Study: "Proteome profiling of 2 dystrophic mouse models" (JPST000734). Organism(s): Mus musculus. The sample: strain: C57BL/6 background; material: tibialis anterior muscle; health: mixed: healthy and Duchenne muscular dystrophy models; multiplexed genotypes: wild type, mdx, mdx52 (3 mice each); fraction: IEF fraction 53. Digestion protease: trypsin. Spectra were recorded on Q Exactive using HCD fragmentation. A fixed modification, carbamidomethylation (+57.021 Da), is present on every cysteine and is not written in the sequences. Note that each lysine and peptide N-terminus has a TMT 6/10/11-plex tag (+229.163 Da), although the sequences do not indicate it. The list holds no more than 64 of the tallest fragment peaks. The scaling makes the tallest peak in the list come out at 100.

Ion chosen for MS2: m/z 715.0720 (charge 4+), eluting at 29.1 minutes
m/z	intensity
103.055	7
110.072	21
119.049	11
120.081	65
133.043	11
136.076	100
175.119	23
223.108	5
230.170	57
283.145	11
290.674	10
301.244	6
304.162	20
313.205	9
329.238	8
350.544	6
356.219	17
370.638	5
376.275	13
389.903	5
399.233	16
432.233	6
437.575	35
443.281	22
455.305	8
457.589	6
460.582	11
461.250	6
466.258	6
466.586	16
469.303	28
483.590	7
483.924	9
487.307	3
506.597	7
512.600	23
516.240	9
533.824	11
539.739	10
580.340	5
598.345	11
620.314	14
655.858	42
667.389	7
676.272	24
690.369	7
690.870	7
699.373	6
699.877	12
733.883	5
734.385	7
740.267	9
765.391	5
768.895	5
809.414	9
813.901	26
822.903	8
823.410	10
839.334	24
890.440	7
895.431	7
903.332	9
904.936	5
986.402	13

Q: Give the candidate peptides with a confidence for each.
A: VNHKEEDSCSYFYCM(ox)EER
Match confidence: near certain, 99%

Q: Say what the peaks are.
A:
110.072  imm. H
120.081  imm. F
133.043  imm. C(cam)
136.076  imm. Y
175.119  y_1
230.170  whole tag
290.674  b_3(2+)
301.244  a_1
304.162  y_2
313.205  b_4(3+)
329.238  b_1
356.219  b_5(3+)
370.638  y_5(2+)
399.233  b_6(3+)
437.575  b_7(3+)
443.281  b_2
466.586  b_8(3+)
469.303  b_4(2+)
487.307  int KE
516.240  y_4-CH4SO
533.824  b_5(2+)
580.340  b_3
598.345  b_6(2+)
655.858  b_7(2+)
676.272  y_5-CH4SO
690.369  b_8-H2O(2+)
690.870  b_8-H2O(2+) isotope
699.373  b_8(2+)
740.267  y_5
813.901  b_10-H2O(2+)
822.903  b_10(2+)
823.410  b_10(2+) isotope
839.334  y_6-CH4SO
895.431  b_11-H2O(2+)
903.332  y_6
986.402  y_7-CH4SO

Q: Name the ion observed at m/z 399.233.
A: The peak at m/z 399.233 comes from b_6(3+), that is, the first 6 residues (VNHKEE), charge 3+.

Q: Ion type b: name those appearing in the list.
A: b1, b2, b3, b4, b5, b6, b7, b8 and b10.